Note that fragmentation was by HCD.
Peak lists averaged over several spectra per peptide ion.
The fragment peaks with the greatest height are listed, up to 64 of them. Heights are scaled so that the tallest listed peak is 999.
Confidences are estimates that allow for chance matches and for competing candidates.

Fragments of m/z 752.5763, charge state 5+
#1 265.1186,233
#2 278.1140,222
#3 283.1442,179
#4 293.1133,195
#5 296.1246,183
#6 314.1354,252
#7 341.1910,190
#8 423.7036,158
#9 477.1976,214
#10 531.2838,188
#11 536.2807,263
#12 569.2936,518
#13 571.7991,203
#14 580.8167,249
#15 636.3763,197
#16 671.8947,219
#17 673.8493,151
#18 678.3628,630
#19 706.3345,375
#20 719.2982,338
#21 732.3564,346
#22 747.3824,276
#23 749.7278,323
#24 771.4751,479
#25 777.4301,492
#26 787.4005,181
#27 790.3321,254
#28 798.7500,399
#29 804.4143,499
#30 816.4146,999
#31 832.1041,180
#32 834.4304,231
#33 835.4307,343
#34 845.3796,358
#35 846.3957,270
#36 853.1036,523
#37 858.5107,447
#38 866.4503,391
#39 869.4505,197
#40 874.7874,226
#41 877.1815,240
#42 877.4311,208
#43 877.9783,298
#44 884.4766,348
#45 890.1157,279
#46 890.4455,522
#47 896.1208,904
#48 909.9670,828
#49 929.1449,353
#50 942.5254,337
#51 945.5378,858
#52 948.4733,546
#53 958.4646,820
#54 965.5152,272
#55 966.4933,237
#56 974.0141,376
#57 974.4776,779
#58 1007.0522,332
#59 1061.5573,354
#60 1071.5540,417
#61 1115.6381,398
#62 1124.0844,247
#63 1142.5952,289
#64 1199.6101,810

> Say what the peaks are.
341.1910 → y3 +HGK
706.3345 → y6 +FM[Oxidation]A
834.4304 → y7 +K
948.4733 → y8 +N
1061.5573 → y9 +I
531.2838 → y9^2
580.8167 → y10^2 +V
673.8493 → y12^2 +AD
747.3824 → y13^2 +F
536.2807 → y14^3 +L
909.9670 → y16^2 +PD
974.0141 → y17^2 +K
1124.0844 → y20^2 +SNV
749.7278 → y20^3
798.7500 → y21^3 +F
853.1036 → y22^3 +Y
896.1208 → y23^3 +E
929.1449 → y24^3 +V
569.2936 → b6
732.3564 → b7 +Y
846.3957 → b8 +N
884.4766 → y8-CH4SO
877.9783 → y16-CH4SO^2
1071.5540 → y19-H2O^2
296.1246 → internal PSE-H2O
314.1354 → internal PSE
477.1976 → internal PSEY
719.2982 → internal PSEYNQ

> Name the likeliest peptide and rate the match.
LAAPSEYNQVEYFSNVKPDLFADVINKFM[Oxidation]AHGK (high)

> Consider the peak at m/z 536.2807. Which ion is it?
What appears at m/z 536.2807 is y14^3, namely the last 14 residues (LFADVINKFMAHGK), charge 3+.

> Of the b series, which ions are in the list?
b6, b7 and b8.